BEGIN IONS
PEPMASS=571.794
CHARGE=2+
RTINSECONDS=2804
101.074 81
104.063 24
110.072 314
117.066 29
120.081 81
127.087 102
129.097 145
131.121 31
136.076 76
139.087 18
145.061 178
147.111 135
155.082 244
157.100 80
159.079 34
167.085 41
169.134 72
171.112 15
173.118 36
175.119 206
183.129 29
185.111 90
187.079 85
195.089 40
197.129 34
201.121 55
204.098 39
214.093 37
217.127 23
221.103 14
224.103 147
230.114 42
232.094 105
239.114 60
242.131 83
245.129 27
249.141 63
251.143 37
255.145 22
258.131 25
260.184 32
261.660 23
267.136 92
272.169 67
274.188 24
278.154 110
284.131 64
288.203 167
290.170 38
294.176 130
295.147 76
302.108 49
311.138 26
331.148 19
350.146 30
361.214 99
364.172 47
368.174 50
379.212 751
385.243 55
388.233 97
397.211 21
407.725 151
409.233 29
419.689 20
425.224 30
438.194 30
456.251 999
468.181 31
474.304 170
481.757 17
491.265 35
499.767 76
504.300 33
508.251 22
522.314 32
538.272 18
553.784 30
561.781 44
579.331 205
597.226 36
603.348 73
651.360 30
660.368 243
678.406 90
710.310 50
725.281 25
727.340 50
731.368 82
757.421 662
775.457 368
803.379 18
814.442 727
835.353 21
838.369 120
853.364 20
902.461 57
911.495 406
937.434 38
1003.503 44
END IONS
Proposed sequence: SGSPGPGELSVR (high, 99%)
Mods: none; Elemental formula: C47H79N15O18; Protein: Vesicle amine transport 1 (VAT1, A0A8V0ZQV0); Position in protein: 54-65
Annotated peaks: y1 at 175.119, y2 at 274.188, y4 at 474.304, y5 at 603.348, y6 at 660.368, y7 at 757.421, y7(2+) at 379.212, y8 at 814.442, y8(2+) at 407.725, y9 at 911.495, y9(2+) at 456.251, y10(2+) at 499.767, b2 at 145.061, b3 at 232.094, b4-H2O at 311.138, a2 at 117.066, a3 at 204.098, internal PG-CO at 127.087, internal PG at 155.082, internal PGEL at 397.211

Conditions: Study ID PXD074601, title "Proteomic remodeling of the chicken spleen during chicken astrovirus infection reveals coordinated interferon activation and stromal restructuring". Sample species: Gallus gallus. Conditions of this sample: strain: specific-pathogen-free White Leghorn; material: spleen; time: 4 days post-infection. Digestion: trypsin. The instrument used was Q Exactive.